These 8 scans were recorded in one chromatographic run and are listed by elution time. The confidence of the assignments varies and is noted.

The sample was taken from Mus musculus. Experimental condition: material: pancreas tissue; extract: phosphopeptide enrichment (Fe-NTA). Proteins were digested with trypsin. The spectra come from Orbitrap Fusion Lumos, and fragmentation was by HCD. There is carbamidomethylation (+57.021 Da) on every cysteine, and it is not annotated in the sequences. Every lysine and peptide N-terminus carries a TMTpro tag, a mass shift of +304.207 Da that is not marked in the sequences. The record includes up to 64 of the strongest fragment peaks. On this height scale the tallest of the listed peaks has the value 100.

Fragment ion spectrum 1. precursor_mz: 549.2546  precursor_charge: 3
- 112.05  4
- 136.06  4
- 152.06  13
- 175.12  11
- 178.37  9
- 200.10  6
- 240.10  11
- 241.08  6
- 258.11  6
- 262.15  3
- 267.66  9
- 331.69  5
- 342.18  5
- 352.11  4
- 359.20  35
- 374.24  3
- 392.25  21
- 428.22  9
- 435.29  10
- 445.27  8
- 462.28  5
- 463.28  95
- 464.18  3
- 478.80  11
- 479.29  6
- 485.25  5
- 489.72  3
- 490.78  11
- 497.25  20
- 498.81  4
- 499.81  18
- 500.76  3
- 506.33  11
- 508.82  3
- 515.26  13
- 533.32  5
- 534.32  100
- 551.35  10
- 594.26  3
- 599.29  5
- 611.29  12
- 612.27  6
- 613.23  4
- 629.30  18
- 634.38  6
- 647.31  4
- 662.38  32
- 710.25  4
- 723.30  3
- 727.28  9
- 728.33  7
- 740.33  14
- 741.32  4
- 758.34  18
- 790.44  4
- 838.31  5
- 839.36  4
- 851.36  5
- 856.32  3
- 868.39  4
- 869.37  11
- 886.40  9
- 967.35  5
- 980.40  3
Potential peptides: {"SAAQQENSS[+79.9663]PSR": 0.95}
Ions assigned: 175.12 [y(1)], 262.15 [y(2)], 359.20 [y(3)], 613.23 [y(5)], 727.28 [y(6)], 856.32 [y(7)], 392.25 [b(1)], 463.28 [b(2)], 534.32 [b(3)], 662.38 [b(4)], 790.44 [b(5)], 342.18 [y(3)-NH3], 428.22 [y(4)-H3PO4], 515.26 [y(5)-H3PO4], 629.30 [y(6)-H3PO4], 710.25 [y(6)-NH3], 758.34 [y(7)-H3PO4], 838.31 [y(7)-H2O], 886.40 [y(8)-H3PO4], 967.35 [y(8)-NH3], 445.27 [b(2)-H2O], 435.29 [a(2)], 506.33 [a(3)], 634.38 [a(4)], 200.10 [internal AQ], 240.10 [internal QE-H2O], 258.11 [internal QE]

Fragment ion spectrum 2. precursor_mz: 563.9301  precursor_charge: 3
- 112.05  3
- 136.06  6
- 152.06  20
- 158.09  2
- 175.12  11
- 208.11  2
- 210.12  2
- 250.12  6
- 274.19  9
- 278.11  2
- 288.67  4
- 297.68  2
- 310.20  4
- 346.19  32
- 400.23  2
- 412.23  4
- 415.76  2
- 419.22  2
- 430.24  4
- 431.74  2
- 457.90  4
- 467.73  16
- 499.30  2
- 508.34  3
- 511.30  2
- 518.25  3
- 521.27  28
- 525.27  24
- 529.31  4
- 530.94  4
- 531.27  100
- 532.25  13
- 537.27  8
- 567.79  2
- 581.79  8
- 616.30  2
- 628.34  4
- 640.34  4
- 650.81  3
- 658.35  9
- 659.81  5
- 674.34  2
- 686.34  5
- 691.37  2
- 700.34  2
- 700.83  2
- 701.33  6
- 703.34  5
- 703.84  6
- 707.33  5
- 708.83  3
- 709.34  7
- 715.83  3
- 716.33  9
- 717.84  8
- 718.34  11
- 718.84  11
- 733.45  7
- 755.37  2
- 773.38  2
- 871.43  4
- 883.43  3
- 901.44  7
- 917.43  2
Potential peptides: {"RDDQDEVS[+79.9663]SVR": 0.65, "RDDQDEVSS[+79.9663]VR": 0.35}
The site of the modification is ambiguous.
Ions assigned for the first candidate: 175.12 [y(1)], 274.19 [y(2)], 288.67 [b(2)++], 691.37 [b(3)], 346.19 [b(3)++], 467.73 [b(5)++], 532.25 [b(6)++], 581.79 [b(7)++], 158.09 [y(1)-NH3], 430.24 [y(4)-H3PO4], 529.31 [y(5)-H3PO4], 658.35 [y(6)-H3PO4], 773.38 [y(7)-H3PO4], 901.44 [y(8)-H3PO4], 674.34 [b(3)-NH3], 917.43 [b(5)-NH3], 616.30 [b(8)-H3PO4++], 659.81 [b(9)-H3PO4++], 531.27 [p-H3PO4+++]

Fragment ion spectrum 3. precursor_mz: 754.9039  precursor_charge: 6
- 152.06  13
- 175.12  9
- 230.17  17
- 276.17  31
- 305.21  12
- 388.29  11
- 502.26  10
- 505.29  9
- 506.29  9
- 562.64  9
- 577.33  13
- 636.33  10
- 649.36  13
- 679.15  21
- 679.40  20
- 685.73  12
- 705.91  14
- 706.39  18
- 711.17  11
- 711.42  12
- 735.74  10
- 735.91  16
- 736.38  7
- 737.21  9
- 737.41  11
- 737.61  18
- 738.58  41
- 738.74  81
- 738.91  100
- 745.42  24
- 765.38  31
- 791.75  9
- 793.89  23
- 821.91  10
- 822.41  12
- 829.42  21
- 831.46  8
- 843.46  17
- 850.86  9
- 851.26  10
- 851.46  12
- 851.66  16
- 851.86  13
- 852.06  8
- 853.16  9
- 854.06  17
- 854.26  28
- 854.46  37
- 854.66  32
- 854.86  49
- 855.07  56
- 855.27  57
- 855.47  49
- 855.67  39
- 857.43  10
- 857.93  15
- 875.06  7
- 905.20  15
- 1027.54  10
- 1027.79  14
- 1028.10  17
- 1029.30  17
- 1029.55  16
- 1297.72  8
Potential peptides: {"SNAVS[+79.9663]PTRNEENGAPEKPVEKPHEKPETR": 0.85}
Ions assigned: 175.12 [y(1)], 276.17 [y(2)], 502.26 [y(4)], 1297.72 [y(8)], 649.36 [y(8)++], 1028.10 [y(12)++], 685.73 [y(12)+++], 905.20 [y(15)+++], 506.29 [b(2)], 577.33 [b(3)], 745.42 [b(5)-H3PO4], 736.38 [b(11)-H3PO4++], 821.91 [b(13)-H3PO4++], 857.43 [b(14)-H3PO4++], 738.58 [p-H3PO4^6], 305.21 [intact tag], 738.74 [p-H3PO4^6 isotope], 738.91 [p-H3PO4^6 2nd isotope], 822.41 [b(13)-H3PO4++ isotope], 857.93 [b(14)-H3PO4++ isotope]

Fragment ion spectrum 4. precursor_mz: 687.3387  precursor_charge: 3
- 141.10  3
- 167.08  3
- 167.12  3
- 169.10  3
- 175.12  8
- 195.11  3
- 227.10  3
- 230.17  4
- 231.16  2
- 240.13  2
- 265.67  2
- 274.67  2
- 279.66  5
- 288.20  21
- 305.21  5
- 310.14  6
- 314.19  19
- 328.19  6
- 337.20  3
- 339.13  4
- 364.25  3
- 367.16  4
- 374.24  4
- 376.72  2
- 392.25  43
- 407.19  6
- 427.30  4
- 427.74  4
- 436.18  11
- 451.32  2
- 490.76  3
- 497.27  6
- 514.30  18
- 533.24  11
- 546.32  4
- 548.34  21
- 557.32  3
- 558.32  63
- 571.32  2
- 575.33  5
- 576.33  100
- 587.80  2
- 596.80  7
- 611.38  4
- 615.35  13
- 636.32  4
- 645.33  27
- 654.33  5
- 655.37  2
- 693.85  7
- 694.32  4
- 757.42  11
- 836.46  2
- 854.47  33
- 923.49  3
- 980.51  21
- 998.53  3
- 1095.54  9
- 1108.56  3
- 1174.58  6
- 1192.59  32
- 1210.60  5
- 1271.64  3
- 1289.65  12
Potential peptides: {"SPSPPPDGS[+79.9663]PAATPEIR": 0.99}
Ions assigned: 175.12 [y(1)], 288.20 [y(2)], 514.30 [y(4)], 615.35 [y(5)], 757.42 [y(7)], 854.47 [y(8)], 427.74 [y(8)++], 694.32 [y(13)++], 392.25 [b(1)], 576.33 [b(3)], 497.27 [y(4)-NH3], 836.46 [y(8)-H2O], 923.49 [y(9)-H3PO4], 980.51 [y(10)-H3PO4], 490.76 [y(10)-H3PO4++], 1095.54 [y(11)-H3PO4], 1192.59 [y(12)-H3PO4], 596.80 [y(12)-H3PO4++], 1289.65 [y(13)-H3PO4], 645.33 [y(13)-H3PO4++], 693.85 [y(14)-H3PO4++], 558.32 [b(3)-H2O], 655.37 [b(4)-H2O], 1108.56 [b(9)-H3PO4], 364.25 [a(1)], 548.34 [a(3)], 141.10 [internal PA-CO], 167.12 [internal PP-CO], 169.10 [internal PA], 195.11 [internal PP], 227.10 [internal PE], 240.13 [internal PAA], 310.14 [internal PPD], 367.16 [internal PPDG], 407.19 [internal PPPD], 305.21 [intact tag]

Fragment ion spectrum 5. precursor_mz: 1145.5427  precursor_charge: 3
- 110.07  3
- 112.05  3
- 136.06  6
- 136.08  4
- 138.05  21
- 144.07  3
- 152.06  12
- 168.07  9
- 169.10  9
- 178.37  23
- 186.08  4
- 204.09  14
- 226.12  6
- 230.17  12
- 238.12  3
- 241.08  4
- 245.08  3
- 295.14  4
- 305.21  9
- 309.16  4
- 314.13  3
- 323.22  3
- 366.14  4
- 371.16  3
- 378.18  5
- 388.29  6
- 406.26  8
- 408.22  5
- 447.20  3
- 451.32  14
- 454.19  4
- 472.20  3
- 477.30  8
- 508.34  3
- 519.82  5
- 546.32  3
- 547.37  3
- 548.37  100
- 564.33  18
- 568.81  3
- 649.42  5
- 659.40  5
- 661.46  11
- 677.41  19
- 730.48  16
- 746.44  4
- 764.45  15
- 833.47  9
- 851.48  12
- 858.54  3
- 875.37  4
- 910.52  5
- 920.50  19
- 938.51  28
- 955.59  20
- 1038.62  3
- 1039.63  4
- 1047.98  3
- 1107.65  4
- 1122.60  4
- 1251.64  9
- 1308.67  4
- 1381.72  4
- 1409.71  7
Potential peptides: {"TASISSSPSEGTPAVGSYGCT[+79.9663]PQS[+79.9663]LPK": 0.75, "TASISSSPSEGTPAVGS[+79.9663]YGCTPQS[+79.9663]LPK": 0.15, "TASISSSPSEGTPAVGSY[+79.9663]GCTPQS[+79.9663]LPK": 0.05}
The site of the modification is ambiguous.
Ions assigned for the first candidate: 451.32 [y(1)], 548.37 [y(2)], 661.46 [y(3)], 406.26 [b(1)], 477.30 [b(2)], 564.33 [b(3)], 677.41 [b(4)], 764.45 [b(5)], 851.48 [b(6)], 938.51 [b(7)], 1122.60 [b(9)], 1251.64 [b(10)], 1308.67 [b(11)], 1409.71 [b(12)], 730.48 [y(4)-H3PO4], 858.54 [y(5)-H3PO4], 955.59 [y(6)-H3PO4], 568.81 [y(7)-H3PO4++], 546.32 [b(3)-H2O], 659.40 [b(4)-H2O], 746.44 [b(5)-H2O], 833.47 [b(6)-H2O], 920.50 [b(7)-H2O], 649.42 [a(4)], 910.52 [a(7)], 1381.72 [a(12)], 169.10 [internal PA], 226.12 [internal PQ], 314.13 [internal PSE], 371.16 [internal PSEG], 472.20 [internal PSEGT], 136.08 [immonium Y], 305.21 [intact tag]

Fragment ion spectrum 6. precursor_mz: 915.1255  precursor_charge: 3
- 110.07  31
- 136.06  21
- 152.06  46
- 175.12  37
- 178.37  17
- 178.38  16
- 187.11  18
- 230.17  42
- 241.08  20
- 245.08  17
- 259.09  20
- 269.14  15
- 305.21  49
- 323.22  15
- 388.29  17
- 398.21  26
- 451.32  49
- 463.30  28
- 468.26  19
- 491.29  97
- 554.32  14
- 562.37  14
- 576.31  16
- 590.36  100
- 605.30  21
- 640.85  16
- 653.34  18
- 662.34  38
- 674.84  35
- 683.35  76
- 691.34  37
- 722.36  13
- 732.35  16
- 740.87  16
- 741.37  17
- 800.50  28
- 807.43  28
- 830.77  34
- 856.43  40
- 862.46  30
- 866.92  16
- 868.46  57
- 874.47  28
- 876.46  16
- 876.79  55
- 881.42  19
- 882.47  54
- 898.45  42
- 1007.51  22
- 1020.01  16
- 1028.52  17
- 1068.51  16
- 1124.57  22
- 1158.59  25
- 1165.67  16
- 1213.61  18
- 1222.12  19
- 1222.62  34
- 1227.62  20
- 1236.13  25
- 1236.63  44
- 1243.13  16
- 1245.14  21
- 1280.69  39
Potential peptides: {"WVPLHLDDVRPDSQERPGS[+79.9663]R": 0.70, "WVPLHLDDVRPDS[+79.9663]QERPGSR": 0.30}
The site of the modification is ambiguous.
Ions assigned for the first candidate: 175.12 [y(1)], 491.29 [b(1)], 590.36 [b(2)], 800.50 [b(4)], 1165.67 [b(7)], 1280.69 [b(8)], 640.85 [b(8)++], 874.47 [b(12)++], 398.21 [y(4)-H3PO4], 554.32 [y(5)-H3PO4], 683.35 [y(6)-H3PO4], 898.45 [y(8)-H3PO4], 740.87 [y(13)-H3PO4++], 1028.52 [y(18)-H3PO4++], 1068.51 [y(18)-H2O++], 463.30 [a(1)], 562.37 [a(2)], 882.47 [p-H3PO4+++], 468.26 [internal DVRP], 576.31 [internal PLHLD], 691.34 [internal PLHLDD], 110.07 [immonium H], 305.21 [intact tag], 741.37 [y(13)-H3PO4++ isotope]

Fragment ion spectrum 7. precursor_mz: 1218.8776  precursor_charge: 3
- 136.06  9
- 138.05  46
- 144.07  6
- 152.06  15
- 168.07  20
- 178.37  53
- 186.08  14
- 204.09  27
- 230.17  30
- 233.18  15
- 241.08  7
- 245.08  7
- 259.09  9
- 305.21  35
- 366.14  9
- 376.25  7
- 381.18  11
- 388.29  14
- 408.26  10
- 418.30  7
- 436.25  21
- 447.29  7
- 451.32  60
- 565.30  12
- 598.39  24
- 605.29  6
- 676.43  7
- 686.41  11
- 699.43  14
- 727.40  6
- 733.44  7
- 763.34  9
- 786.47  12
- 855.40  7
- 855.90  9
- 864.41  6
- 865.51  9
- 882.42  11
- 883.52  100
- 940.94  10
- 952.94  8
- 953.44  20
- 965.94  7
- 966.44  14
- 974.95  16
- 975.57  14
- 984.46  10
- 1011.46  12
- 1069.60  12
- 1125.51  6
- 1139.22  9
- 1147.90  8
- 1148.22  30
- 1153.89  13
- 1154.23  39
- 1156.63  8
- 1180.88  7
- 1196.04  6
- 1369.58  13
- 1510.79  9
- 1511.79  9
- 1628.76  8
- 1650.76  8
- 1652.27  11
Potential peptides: {"MESTEENEDRLATS[+79.9663]S[+79.9663]PEQSWPSTFK": 0.65, "MESTEENEDRLAT[+79.9663]SS[+79.9663]PEQSWPSTFK": 0.25, "MESTEENEDRLAT[+79.9663]S[+79.9663]SPEQSWPSTFK": 0.05}
The site of the modification is ambiguous.
Ions assigned for the first candidate: 451.32 [y(1)], 598.39 [y(2)], 699.43 [y(3)], 786.47 [y(4)], 883.52 [y(5)], 1069.60 [y(6)], 1156.63 [y(7)], 1510.79 [y(10)], 436.25 [b(1)], 565.30 [b(2)], 882.42 [b(5)], 1011.46 [b(6)], 1125.51 [b(7)], 1369.58 [b(9)], 763.34 [b(10)++], 855.40 [b(12)++], 865.51 [y(5)-H2O], 864.41 [b(5)-H2O], 408.26 [a(1)], 305.21 [intact tag], 855.90 [b(12)++ isotope], 1511.79 [y(10) isotope]

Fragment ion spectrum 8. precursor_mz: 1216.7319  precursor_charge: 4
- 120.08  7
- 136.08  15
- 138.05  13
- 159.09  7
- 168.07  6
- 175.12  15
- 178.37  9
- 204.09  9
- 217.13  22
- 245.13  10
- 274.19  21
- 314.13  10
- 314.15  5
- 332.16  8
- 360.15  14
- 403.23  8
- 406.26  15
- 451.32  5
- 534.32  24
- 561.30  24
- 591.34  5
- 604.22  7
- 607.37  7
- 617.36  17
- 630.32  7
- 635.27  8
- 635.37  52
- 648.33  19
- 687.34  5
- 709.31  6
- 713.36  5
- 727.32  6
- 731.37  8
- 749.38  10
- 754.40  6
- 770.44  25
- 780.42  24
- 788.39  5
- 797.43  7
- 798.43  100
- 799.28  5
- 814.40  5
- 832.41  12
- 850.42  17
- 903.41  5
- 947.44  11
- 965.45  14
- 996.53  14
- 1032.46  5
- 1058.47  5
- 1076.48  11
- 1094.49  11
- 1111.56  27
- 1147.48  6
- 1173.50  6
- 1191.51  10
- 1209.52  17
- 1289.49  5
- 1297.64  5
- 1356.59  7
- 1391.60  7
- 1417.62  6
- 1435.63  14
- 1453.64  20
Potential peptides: {"TQTYPTDWS[+79.9663]DDES[+79.9663]NNPFSSTDANGDSNPFDEDTTSGTEVR": 0.10, "TQTYPTDWS[+79.9663]DDESNNPFS[+79.9663]STDANGDSNPFDEDTTSGTEVR": 0.10, "TQTYPTDWS[+79.9663]DDESNNPFSS[+79.9663]TDANGDSNPFDEDTTSGTEVR": 0.10, "TQTYPTDWSDDES[+79.9663]NNPFS[+79.9663]STDANGDSNPFDEDTTSGTEVR": 0.05}
The site of the modification is ambiguous.
Ions assigned for the first candidate: 175.12 [y(1)], 274.19 [y(2)], 403.23 [y(3)], 561.30 [y(5)], 648.33 [y(6)], 749.38 [y(7)], 850.42 [y(8)], 965.45 [y(9)], 1094.49 [y(10)], 1209.52 [y(11)], 1356.59 [y(12)], 1453.64 [y(13)], 727.32 [y(13)++], 406.26 [b(1)], 534.32 [b(2)], 635.37 [b(3)], 798.43 [b(4)], 996.53 [b(6)], 1111.56 [b(7)], 1297.64 [b(8)], 630.32 [y(6)-H2O], 731.37 [y(7)-H2O], 832.41 [y(8)-H2O], 947.44 [y(9)-H2O], 1076.48 [y(10)-H2O], 1191.51 [y(11)-H2O], 1435.63 [y(13)-H2O], 617.36 [b(3)-H2O], 780.42 [b(4)-H2O], 607.37 [a(3)], 770.44 [a(4)], 217.13 [internal PF-CO], 245.13 [internal PF], 314.13 [internal PTD], 314.15 [internal PFS-H2O], 332.16 [internal PFS], 360.15 [internal PFD], 604.22 [internal PFDED], 635.27 [internal PFSSTD], 120.08 [immonium F], 136.08 [immonium Y], 159.09 [immonium W]